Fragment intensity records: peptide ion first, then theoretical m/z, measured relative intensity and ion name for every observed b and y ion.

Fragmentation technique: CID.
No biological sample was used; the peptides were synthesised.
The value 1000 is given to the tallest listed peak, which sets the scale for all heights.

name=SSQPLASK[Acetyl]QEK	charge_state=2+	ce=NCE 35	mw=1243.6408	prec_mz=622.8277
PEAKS
(303.130 40) <b3+>
(400.183 20) <b4+>
(471.766 190) <y8++>
(485.254 20) <b9++>
(513.267 70) <b5+>
(535.796 140) <y9++>
(574.320 110) <y4+>
(579.312 20) <y10++>
(584.304 150) <b6+>
(661.352 320) <y5+>
(671.336 50) <b7+>
(732.389 210) <y6+>
(845.473 40) <y7+>
(942.525 1000) <y8+>

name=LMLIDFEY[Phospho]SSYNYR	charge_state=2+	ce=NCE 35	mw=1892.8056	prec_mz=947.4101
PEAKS
(338.182 140) <y2+>
(358.216 250) <b3+>
(452.225 270) <y3+>
(471.300 300) <b4+>
(516.695 30) <y7++>
(581.216 20) <y8++>
(586.327 20) <b5+>
(615.289 440) <y4+>
(654.750 110) <y9++>
(702.321 460) <y5+>
(733.395 120) <b6+>
(768.806 250) <y11++>
(789.353 790) <y6+>
(825.348 320) <y12++>
(862.438 240) <b7+>
(890.868 190) <y13++>
(1032.382 730) <y7+>
(1105.468 240) <b8+>
(1161.425 340) <y8+>
(1192.500 120) <b9+>
(1308.493 550) <y9+>
(1423.520 1000) <y10+>
(1442.595 30) <b11+>
(1536.604 270) <y11+>
(1556.638 50) <b12+>
(1649.688 120) <y12+>
(1719.701 50) <b13+>

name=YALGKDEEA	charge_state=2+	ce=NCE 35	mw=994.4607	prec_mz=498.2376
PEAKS
(235.108 135) <b2+>
(348.192 42) <b3+>
(381.187 31) <y7++>
(389.193 10) <b7++>
(405.213 1000) <b4+>
(453.714 219) <b8++>
(463.167 31) <y4+>
(648.284 104) <y6+>
(761.368 240) <y7+>
(777.378 21) <b7+>
(832.405 21) <y8+>
(906.420 31) <b8+>

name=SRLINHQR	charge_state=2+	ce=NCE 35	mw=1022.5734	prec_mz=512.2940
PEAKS
(175.119 481) <y1+>
(235.658 37) <b4++>
(244.140 346) <b2+>
(277.643 74) <y4++>
(292.679 25) <b5++>
(303.178 235) <y2+>
(334.185 49) <y5++>
(357.224 222) <b3+>
(361.209 296) <b6++>
(390.727 222) <y6++>
(425.238 654) <b7++>
(440.236 506) <y3+>
(468.778 432) <y7++>
(470.309 506) <b4+>
(554.279 543) <y4+>
(584.352 333) <b5+>
(667.363 494) <y5+>
(721.410 617) <b6+>
(780.448 1000) <y6+>
(849.469 901) <b7+>

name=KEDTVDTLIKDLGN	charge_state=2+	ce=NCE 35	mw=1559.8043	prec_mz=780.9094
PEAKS
(258.145 50) <b2+>
(303.166 70) <y3+>
(373.172 190) <b3+>
(395.185 10) <b7++>
(418.193 60) <y4+>
(451.727 20) <b8++>
(474.219 40) <b4+>
(494.769 30) <y9++>
(508.269 20) <b9++>
(544.303 20) <y10++>
(546.288 580) <y5+>
(572.316 70) <b10++>
(573.288 270) <b5+>
(594.827 50) <y11++>
(629.830 370) <b11++>
(652.341 60) <y12++>
(659.372 460) <y6+>
(686.372 770) <b12++>
(688.315 760) <b6+>
(714.883 280) <b13++>
(716.862 130) <y13++>
(772.456 770) <y7+>
(789.362 90) <b7+>
(873.504 560) <y8+>
(902.447 470) <b8+>
(988.531 400) <y9+>
(1015.531 1000) <b9+>
(1087.599 120) <y10+>
(1143.626 210) <b10+>
(1188.647 220) <y11+>
(1258.652 220) <b11+>
(1303.674 130) <y12+>
(1371.737 20) <b12+>
(1428.758 20) <b13+>
(1432.717 110) <y13+>